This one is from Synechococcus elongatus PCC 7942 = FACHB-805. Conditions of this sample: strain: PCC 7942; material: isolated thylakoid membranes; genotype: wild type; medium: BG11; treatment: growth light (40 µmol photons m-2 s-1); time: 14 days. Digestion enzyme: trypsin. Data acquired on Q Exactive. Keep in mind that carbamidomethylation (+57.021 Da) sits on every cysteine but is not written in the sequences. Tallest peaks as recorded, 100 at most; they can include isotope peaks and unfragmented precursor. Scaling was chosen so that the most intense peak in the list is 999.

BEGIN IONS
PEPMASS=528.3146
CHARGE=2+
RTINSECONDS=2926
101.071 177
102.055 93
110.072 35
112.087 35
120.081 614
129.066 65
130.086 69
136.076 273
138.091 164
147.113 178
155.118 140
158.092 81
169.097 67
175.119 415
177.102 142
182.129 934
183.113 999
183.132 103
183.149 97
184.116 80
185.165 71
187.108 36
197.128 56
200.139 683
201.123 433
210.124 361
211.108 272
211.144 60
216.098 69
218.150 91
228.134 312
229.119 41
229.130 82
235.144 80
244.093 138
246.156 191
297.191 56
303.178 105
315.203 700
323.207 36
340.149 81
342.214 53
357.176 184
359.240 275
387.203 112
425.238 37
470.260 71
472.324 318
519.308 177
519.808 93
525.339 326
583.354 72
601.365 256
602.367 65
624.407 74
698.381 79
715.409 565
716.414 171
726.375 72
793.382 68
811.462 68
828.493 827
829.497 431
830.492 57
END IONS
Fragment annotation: 101.071 = a(1); 102.055 = Imm-E; 112.087 = Imm-R-NH3; 158.092 = y(1)-NH3; 175.119 = y(1); 200.139 = a(2); 210.124 = b(2)-H2O; 211.108 = b(2)-NH3; 216.098 = internal-NE-CO; 228.134 = b(2); 229.130 = y(2)-NH3; 244.093 = internal-NE; 246.156 = y(2); 323.207 = b(3)-H2O; 342.214 = y(3)-NH3; 357.176 = internal-LNE; 359.240 = y(3); 470.260 = internal-LNEL; 472.324 = y(4); 519.308 = prec-H2O(2+); 519.808 = prec-H2O(2+) isotope; 583.354 = y(5)-H2O; 601.365 = y(5); 602.367 = y(5) isotope; 698.381 = y(6)-NH3; 715.409 = y(6); 716.414 = y(6) isotope; 811.462 = y(7)-NH3; 828.493 = y(7); 829.497 = y(7) isotope; 830.492 = y(7) 2nd isotope
Possible sequences:
* QVLNELLAR [99%]
PTMs: none
Chemical formula: C46H82N14O14
Precursor mass error: +1.1 ppm
Intensity explained: 51%
Bonds covered: 7 of 8
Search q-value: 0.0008